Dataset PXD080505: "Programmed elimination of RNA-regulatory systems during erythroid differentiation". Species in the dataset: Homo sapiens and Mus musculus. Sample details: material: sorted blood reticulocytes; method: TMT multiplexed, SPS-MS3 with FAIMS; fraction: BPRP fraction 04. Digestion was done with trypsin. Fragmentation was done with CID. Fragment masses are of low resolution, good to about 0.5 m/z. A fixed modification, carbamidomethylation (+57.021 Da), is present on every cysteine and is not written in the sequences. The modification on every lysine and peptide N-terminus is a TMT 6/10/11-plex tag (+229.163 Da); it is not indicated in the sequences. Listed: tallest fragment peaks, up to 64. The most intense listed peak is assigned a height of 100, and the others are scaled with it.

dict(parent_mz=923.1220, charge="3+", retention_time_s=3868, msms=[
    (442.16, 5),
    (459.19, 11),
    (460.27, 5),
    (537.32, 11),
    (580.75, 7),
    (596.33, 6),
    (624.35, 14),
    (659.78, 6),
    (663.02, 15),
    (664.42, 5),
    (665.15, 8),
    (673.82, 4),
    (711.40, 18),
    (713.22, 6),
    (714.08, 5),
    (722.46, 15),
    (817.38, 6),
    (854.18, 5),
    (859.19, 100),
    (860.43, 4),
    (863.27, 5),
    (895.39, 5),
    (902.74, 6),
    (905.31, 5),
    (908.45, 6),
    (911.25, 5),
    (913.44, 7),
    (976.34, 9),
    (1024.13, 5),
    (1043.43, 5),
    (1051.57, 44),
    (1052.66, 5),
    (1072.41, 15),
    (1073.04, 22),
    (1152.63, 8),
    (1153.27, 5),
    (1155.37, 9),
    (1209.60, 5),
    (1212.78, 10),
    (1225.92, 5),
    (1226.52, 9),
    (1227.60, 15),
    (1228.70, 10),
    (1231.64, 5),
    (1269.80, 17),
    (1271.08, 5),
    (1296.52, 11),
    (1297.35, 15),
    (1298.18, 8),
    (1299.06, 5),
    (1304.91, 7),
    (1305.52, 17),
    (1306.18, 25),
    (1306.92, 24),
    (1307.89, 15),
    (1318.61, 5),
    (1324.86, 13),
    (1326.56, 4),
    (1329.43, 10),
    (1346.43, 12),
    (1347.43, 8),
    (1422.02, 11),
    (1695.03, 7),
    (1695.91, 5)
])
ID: SFCPGGTDSVSPPPSIITQENLGR with a sodium ion in place of a proton (+21.982 Da) (unlocalised), 0.40 or none of these, 0.60
Explained peaks: y4-NH3 (442.16), y4 (459.19), b8++ (537.32), a3 (596.33), b3 (624.35), y12++ (663.02), y13++ (711.40), b12-H2O++ (713.22), b12++ (722.46), y8-NH3 (913.44), b17++ (976.34), y20++ (1024.13), y9 (1043.43), y21++ (1072.41), y22++ (1152.63), b20++ (1155.37), y11-H2O (1209.60), y23++ (1226.52), y11 (1227.60), y11 iso1 (1228.70), b23++ (1297.35), y12 (1324.86), b11 (1346.43), b11 iso1 (1347.43), y16 (1695.03), y16 iso1 (1695.91)